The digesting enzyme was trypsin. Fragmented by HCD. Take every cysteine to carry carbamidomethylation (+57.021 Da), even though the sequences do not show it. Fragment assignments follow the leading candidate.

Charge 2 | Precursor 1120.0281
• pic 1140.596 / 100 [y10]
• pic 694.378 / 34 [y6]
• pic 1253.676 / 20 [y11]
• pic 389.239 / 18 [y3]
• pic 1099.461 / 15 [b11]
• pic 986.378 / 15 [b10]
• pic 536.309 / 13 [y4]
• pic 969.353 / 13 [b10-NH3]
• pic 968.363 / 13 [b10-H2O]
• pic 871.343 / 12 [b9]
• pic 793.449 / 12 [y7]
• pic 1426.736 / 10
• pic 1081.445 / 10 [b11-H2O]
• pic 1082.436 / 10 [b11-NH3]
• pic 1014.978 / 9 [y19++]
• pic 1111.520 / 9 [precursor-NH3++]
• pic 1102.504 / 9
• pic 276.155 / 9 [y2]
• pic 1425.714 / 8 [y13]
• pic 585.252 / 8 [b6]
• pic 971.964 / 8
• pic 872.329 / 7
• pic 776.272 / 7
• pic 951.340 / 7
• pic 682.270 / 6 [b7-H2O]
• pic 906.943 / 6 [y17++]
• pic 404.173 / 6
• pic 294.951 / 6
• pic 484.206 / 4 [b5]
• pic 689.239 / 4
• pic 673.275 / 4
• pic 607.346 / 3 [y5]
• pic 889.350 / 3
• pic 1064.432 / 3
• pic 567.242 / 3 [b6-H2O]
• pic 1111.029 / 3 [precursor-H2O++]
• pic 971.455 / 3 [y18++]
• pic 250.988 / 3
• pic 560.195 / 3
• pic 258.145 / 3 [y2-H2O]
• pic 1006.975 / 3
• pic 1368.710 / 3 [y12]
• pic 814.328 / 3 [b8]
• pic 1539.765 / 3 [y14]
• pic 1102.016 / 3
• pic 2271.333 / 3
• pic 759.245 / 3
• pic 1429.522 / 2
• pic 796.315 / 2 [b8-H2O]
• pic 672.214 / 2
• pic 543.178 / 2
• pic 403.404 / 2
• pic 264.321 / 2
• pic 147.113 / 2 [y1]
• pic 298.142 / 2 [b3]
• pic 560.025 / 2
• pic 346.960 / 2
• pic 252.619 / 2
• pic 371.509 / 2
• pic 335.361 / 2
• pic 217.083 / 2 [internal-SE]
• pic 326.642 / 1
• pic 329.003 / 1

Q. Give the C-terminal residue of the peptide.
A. Lysine [K].

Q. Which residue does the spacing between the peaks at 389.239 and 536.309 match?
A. Taking the difference yields 147.070, in agreement with phenylalanine (F), residue mass 147.068.

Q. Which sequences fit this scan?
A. [-17.0265]-QVSEGTDNGDLPSYVSAFIEK (prob. 0.99)

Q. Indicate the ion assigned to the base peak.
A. The peak at m/z 1140.596 is the ion y10, which here means the last 10 residues (PSYVSAFIEK), charge 1+.